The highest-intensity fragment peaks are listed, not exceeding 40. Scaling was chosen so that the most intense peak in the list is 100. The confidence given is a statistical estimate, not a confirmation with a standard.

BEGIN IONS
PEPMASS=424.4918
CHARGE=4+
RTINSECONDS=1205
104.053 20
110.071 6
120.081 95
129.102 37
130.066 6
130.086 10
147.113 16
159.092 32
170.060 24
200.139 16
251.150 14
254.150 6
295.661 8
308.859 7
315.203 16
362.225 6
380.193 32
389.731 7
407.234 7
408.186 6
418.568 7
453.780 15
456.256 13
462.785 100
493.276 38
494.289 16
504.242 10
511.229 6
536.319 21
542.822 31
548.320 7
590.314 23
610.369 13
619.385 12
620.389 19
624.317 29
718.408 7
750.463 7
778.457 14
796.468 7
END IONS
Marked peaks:
147.113,y1 +K
315.203,y3 +PA
462.785,y8++
308.859,y8+++
536.319,y9++ +F
251.150,b2 +LH
380.193,b3 +E
493.276,b4 +L
624.317,b5 +M
129.102,y1-H2O
130.086,y1-NH3
200.139,y2-H2O
453.780,y8-H2O++
610.369,int(PDRKL)
104.053,M immonium
110.071,H immonium
120.081,F immonium
Rank 1: LHELMFPDRKLPAK, 99%
Order taken from the database: L1-H2, P7-L11, P12-A13

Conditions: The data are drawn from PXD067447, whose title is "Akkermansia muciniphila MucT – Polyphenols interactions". The sample was sourced from Akkermansia muciniphila ATCC BAA-835. Experimental condition: strain: MucT (ATCC BAA-835); material: cells; medium: basal medium; treatment: vehicle control; time: 12 h. Digestion enzyme: trypsin. Fragment spectra were generated by HCD and measured on Orbitrap Exploris 480.